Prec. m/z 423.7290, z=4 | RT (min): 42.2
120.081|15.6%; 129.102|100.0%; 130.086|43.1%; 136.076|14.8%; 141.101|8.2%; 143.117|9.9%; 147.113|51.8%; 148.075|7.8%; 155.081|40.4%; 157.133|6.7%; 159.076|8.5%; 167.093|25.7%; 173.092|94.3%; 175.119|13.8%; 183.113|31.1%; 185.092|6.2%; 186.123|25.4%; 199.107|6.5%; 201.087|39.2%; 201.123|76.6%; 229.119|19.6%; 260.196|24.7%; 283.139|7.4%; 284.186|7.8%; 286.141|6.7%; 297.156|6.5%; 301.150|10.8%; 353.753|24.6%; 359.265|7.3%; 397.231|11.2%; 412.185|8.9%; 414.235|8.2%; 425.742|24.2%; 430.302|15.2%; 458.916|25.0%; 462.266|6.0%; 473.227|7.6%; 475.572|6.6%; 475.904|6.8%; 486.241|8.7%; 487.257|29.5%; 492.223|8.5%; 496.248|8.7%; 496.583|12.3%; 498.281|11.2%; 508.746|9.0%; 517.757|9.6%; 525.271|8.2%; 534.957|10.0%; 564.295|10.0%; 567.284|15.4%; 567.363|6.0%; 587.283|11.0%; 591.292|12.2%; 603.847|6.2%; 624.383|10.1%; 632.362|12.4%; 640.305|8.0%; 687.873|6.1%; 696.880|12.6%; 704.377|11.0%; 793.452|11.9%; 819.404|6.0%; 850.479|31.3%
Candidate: AEVEGKDLPE(cam)HAVLK
Confidence: low
Could also be: AEVEGKDLPEH(cam)AVLK - very low
Neutral mass: 1690.887 Da
Peaks accounted for (first sequence):
129.102,y1-H2O
130.086,y1-NH3
147.113,y1
173.092,a2
201.087,b2
260.196,y2
284.186,y5^2
286.141,int(VEG)
301.150,int(GKD)
359.265,y3
414.235,int(VEGK)
425.742,y7^2
430.302,y4
492.223,int(PE(cam)HA)
567.363,y5
591.292,int(PE(cam)HAV)
603.847,y10^2
632.362,y11^2
687.873,y12-H2O^2
696.880,y12^2
704.377,int(PE(cam)HAVL)
850.479,y7

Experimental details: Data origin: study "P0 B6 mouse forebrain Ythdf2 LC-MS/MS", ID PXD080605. The material is from Mus musculus. The sample: strain: C57BL/6; material: forebrain; time: postnatal day 0; genotype: Mettl14 conditional knockout (Nestin-Cre); treatment: Ythdf2 antibody pull-down; extract: co-immunoprecipitation, in-gel digest. Enzyme: trypsin. Fragment spectra were generated by HCD and measured on Q Exactive Plus.